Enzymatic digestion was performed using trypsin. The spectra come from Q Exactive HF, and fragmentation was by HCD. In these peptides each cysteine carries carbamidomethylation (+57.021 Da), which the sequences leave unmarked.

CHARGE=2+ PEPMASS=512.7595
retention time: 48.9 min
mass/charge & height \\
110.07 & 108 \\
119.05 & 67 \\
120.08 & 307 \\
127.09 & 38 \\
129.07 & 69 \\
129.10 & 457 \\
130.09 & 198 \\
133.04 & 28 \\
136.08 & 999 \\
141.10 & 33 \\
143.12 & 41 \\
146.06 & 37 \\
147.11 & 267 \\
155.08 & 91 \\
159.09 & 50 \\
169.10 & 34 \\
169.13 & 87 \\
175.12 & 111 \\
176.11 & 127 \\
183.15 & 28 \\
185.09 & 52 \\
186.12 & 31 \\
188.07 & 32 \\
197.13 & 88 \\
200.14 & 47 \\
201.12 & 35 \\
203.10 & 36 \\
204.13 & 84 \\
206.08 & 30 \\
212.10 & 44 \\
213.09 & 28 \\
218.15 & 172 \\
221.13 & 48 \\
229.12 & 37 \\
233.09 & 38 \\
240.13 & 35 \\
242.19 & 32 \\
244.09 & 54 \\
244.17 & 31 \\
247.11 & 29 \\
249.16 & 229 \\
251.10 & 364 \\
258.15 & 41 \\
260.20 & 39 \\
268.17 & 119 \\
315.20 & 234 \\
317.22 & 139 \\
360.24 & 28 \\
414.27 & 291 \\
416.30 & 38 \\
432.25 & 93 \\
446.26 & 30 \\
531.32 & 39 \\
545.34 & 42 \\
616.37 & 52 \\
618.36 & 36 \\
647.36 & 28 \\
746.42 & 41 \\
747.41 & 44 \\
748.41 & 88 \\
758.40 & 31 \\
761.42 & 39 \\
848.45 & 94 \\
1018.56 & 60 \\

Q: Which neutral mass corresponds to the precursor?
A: The calculation (m/z − 1.00728) × 2 returns 1023.504 Da.

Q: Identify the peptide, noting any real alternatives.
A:
1. AGDYGFVPAK, 99%

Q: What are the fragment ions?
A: imm F 120.08, b2+ 129.07, y1-H2O+ 129.10, y1-NH3+ 130.09, imm Y 136.08, int. PA-CO 141.10, y1+ 147.11, int. PA 169.10, int. VP-CO 169.13, int. VP 197.13, y2-H2O+ 200.14, y2-NH3+ 201.12, y2+ 218.15, b3+ 244.09, int. VPA 268.17, y3+ 315.20, y4+ 414.27, y6+ 618.36

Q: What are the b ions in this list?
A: b2 and b3.

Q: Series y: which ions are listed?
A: y1, y2, y3, y4 and y6.